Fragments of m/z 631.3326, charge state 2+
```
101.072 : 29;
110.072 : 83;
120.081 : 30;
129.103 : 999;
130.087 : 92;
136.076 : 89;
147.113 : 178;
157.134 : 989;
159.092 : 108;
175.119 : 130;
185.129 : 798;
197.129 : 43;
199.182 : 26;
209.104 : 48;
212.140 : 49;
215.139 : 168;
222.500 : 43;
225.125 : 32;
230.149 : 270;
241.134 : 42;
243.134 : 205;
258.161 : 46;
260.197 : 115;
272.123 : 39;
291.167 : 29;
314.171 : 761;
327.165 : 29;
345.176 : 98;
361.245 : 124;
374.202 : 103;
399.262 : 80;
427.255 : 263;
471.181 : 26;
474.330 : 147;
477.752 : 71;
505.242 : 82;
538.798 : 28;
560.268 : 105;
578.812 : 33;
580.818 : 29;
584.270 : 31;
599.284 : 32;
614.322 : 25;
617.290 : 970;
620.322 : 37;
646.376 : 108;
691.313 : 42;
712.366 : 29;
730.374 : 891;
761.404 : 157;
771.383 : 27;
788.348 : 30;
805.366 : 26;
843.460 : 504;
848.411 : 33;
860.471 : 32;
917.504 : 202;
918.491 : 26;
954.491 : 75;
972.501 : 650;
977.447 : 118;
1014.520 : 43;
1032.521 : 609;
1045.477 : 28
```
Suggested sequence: TKDGVDGDLTLK
Posterior probability: 99%
Elemental formula: C53H92N14O21
Monoisotopic mass: 1260.6561 Da
Mass error: -4.4 ppm
Share of listed intensity explained: 29%
Backbone bonds with an ion: 10 of 11
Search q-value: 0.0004
Measured neutral mass: 1260.651 Da
Order not fixed by the main ion series: G7-D8
Ions assigned:
```
101.072 : 29 = ?;
110.072 : 83 = ?;
120.081 : 30 = ?;
129.103 : 999 = y1-H2O;
130.087 : 92 = y1-NH3;
136.076 : 89 = ?;
147.113 : 178 = y1;
157.134 : 989 = ?;
159.092 : 108 = ?;
175.119 : 130 = ?;
185.129 : 798 = ?;
197.129 : 43 = ?;
199.182 : 26 = ?;
209.104 : 48 = ?;
212.140 : 49 = b2-H2O;
215.139 : 168 = ?;
222.500 : 43 = ?;
225.125 : 32 = ?;
230.149 : 270 = b2;
241.134 : 42 = ?;
243.134 : 205 = ?;
258.161 : 46 = ?;
260.197 : 115 = y2;
272.123 : 39 = int(DGV);
291.167 : 29 = ?;
314.171 : 761 = ?;
327.165 : 29 = b3-H2O;
345.176 : 98 = b3;
361.245 : 124 = y3;
374.202 : 103 = ?;
399.262 : 80 = ?;
427.255 : 263 = ?;
471.181 : 26 = ?;
474.330 : 147 = y4;
477.752 : 71 = ?;
505.242 : 82 = ?;
538.798 : 28 = ?;
560.268 : 105 = ?;
578.812 : 33 = ?;
580.818 : 29 = y11 2+;
584.270 : 31 = ?;
599.284 : 32 = ?;
614.322 : 25 = ?;
617.290 : 970 = ?;
620.322 : 37 = ?;
646.376 : 108 = y6;
691.313 : 42 = ?;
712.366 : 29 = ?;
730.374 : 891 = ?;
761.404 : 157 = y7;
771.383 : 27 = ?;
788.348 : 30 = b8;
805.366 : 26 = ?;
843.460 : 504 = ?;
848.411 : 33 = ?;
860.471 : 32 = y8;
917.504 : 202 = y9;
918.491 : 26 = ?;
954.491 : 75 = ?;
972.501 : 650 = ?;
977.447 : 118 = ?;
1014.520 : 43 = y10-H2O;
1032.521 : 609 = y10;
1045.477 : 28 = ?
```

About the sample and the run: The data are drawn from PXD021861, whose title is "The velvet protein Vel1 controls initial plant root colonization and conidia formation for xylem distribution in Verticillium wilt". The biological source of the sample is Verticillium dahliae JR2. Conditions of this sample: strain: JR2; material: mycelium; medium: potato dextrose medium; time: 72 h growth; extract: GFP-Trap affinity pull-down. The sample was digested using trypsin. The spectra were recorded on Q Exactive HF. The peak lists were processed by MaxQuant, which moves fragments of known charge to their 1+ m/z.